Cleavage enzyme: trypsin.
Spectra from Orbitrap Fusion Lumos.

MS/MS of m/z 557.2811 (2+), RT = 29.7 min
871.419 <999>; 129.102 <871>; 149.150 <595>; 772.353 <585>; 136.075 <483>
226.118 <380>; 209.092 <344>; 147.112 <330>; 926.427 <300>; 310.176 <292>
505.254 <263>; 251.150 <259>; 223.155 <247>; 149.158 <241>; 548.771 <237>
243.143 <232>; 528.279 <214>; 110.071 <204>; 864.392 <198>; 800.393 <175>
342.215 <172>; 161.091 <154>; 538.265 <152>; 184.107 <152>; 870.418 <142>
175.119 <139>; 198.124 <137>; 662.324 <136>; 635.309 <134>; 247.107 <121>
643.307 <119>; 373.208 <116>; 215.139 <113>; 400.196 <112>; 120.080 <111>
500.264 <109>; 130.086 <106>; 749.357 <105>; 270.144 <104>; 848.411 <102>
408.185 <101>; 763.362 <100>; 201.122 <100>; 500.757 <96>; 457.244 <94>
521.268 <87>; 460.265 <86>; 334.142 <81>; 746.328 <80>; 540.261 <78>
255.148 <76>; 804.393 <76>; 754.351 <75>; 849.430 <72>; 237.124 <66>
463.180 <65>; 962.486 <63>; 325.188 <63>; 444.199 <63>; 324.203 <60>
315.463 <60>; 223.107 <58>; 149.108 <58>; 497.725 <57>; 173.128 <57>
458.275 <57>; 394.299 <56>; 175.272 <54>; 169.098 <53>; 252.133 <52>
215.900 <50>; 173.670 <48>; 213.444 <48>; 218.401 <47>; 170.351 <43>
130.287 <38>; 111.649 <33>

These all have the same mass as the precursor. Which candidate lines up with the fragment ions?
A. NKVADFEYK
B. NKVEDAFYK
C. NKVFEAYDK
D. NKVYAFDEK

The peptide is NKVEDAFYK (B).

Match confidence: firm
Peaks accounted for: {"120.080": "immonium F", "129.102": "y1-H2O", "130.086": "y1-NH3", "136.075": "immonium Y", "147.112": "y1", "226.118": "b2-NH3", "243.143": "b2", "310.176": "y2", "324.203": "b3-H2O", "325.188": "b3-NH3", "334.142": "DAF internal", "342.215": "b3", "457.244": "y3", "463.180": "EDAF internal", "500.264": "y8++", "528.279": "y4", "548.771": "parent-NH3++", "643.307": "y5", "754.351": "y6-H2O", "772.353": "y6", "804.393": "b7", "871.419": "y7"}